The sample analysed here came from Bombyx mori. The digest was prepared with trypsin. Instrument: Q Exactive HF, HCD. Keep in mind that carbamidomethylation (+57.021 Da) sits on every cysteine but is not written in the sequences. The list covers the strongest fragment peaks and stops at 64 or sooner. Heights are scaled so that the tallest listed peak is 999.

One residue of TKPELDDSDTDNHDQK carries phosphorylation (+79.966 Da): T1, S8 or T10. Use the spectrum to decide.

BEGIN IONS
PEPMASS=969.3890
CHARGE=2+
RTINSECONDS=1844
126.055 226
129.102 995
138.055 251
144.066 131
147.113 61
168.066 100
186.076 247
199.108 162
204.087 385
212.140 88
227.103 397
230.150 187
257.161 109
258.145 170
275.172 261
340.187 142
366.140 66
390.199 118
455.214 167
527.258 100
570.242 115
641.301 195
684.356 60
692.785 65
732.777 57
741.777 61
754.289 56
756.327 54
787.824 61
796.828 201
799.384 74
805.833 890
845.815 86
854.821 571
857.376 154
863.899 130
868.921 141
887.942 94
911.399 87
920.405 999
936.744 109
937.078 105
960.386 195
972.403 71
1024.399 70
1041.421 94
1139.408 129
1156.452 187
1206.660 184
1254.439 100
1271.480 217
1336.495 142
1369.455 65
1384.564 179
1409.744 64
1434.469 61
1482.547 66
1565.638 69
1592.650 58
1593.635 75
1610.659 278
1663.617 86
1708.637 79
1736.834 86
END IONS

It is S8, and not T10, that fits y7 at 857.376 and y8 at 972.403. The observation of b2 at 230.150, y14++ at 854.821 and y9 at 1139.408 is consistent with S8 and inconsistent with T1. Site assignment: S8 (TKPELDDS(+79.97)DTDNHDQK).

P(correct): 99%
Marked peaks:
mz,ion
147.113,y1
275.172,y2
390.199,y3
527.258,y4
641.301,y5
756.327,y6
857.376,y7
972.403,y8
1139.408,y9
1254.439,y10
1369.455,y11
1482.547,y12
741.777,y12++
1708.637,y14
854.821,y14++
230.150,b2
684.356,b6
799.384,b7
1663.617,b14
129.102,y1-H2O
257.161,y2-H2O
258.145,y2-NH3
1041.421,y9-H3PO4
1156.452,y10-H3PO4
1271.480,y11-H3PO4
1384.564,y12-H3PO4
692.785,y12-H3PO4++
1610.659,y14-H3PO4
805.833,y14-H3PO4++
845.815,y14-H2O++
212.140,b2-H2O
1565.638,b14-H3PO4
920.405,p-H3PO4++
960.386,p-H2O++
199.108,int PE-CO
227.103,int PE
340.187,int PEL
455.214,int PELD
570.242,int PELDD